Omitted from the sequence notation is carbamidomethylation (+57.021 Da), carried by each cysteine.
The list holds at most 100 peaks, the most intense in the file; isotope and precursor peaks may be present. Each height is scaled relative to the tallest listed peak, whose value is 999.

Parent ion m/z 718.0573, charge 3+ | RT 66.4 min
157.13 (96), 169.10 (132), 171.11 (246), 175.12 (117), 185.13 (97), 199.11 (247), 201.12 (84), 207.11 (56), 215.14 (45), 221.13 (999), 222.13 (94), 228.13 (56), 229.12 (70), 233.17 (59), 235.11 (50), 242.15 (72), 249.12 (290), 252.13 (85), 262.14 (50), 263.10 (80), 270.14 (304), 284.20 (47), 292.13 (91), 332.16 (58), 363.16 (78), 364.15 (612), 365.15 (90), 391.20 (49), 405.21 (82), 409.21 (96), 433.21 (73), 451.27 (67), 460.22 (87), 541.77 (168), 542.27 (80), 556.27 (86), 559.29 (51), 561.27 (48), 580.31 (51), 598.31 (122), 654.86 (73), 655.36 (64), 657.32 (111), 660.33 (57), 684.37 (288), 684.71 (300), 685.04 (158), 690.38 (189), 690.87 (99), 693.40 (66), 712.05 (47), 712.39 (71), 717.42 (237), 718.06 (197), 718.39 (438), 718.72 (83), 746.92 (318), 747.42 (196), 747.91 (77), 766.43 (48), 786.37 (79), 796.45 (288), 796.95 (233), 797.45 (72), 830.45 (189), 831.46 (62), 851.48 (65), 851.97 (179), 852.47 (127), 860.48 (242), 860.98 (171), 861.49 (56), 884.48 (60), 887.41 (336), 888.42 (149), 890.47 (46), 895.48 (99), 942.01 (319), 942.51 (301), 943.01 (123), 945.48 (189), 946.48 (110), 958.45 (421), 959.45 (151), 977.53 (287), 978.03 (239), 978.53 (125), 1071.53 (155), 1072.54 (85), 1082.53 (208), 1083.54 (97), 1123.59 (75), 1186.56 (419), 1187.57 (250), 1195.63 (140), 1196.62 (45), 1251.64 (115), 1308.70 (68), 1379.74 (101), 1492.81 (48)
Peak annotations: 718.39 (prec^3+ isotope), 942.01 (y15^2+), 746.92 (y12^2+), 270.14 (b3), 942.51 (y15^2+ isotope), 684.71 (y17^3+ isotope), 796.45 (y13^2+), 684.37 (y17^3+), 977.53 (y16^2+), 199.11 (b2), 171.11 (a2), 860.48 (y14^2+), 978.03 (y16^2+ isotope), 796.95 (y13^2+ isotope), 1082.53 (y8), 718.06 (prec^3+), 747.42 (y12^2+ isotope), 690.38 (y11^2+), 945.48 (y7), 830.45 (y6), 851.97 (y14-NH3^2+), 860.98 (y14^2+ isotope), 541.77 (y8^2+), 685.04 (y17^3+ 2nd isotope), 1195.63 (y9), 169.10 (internal-PA), 852.47 (y14-NH3^2+ isotope), 978.53 (y16^2+ 2nd isotope), 943.01 (y15^2+ 2nd isotope), 598.31 (y9^2+), 175.12 (y1), 946.48 (y7 isotope), 1379.74 (y11), 690.87 (y11^2+ isotope), 185.13 (internal-LA), 1083.54 (y8 isotope), 157.13 (internal-LA-CO), 292.13 (internal-YQ), 460.22 (internal-PAYQ), 252.13 (b3-H2O), 718.72 (prec^3+ 2nd isotope), 405.21 (a4), 542.27 (y8^2+ isotope), 363.16 (internal-AYQ), 747.91 (y12^2+ 2nd isotope), 433.21 (b4), 654.86 (y10^2+), 242.15 (a3), 797.45 (y13^2+ 2nd isotope), 712.39 (prec-NH3^3+), 1308.70 (y10), 451.27 (y3), 693.40 (y5), 851.48 (y14-H2O^2+), 655.36 (y10^2+ isotope), 831.46 (y6 isotope), 332.16 (internal-PAY), 660.33 (b6), 207.11 (internal-AY-CO), 861.49 (y14^2+ 2nd isotope), 228.13 (internal-QV), 559.29 (internal-PAYQV), 580.31 (y4), 235.11 (internal-AY), 391.20 (internal-YQV), 1492.81 (y12), 561.27 (b5), 712.05 (prec-H2O^3+), 284.20 (internal-VLA), 1196.62 (y9 isotope)
Possible peptides:
- TPAYQVLALLHDHLEYIR [0.99]
Modifications: none | Precursor error: +1.1 ppm | Matched intensity: 63% | Backbone bonds with an ion: 16 of 17 | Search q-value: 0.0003 | Observed mass: 2151.150 Da | Order not fixed by the main ion series: Y16-I17

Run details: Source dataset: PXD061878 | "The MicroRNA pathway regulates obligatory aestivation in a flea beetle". The sample is from Psylliodes chrysocephalus. Enzymatic digestion was performed using trypsin. The fragmentation method was HCD, and the measurements were made on Q Exactive.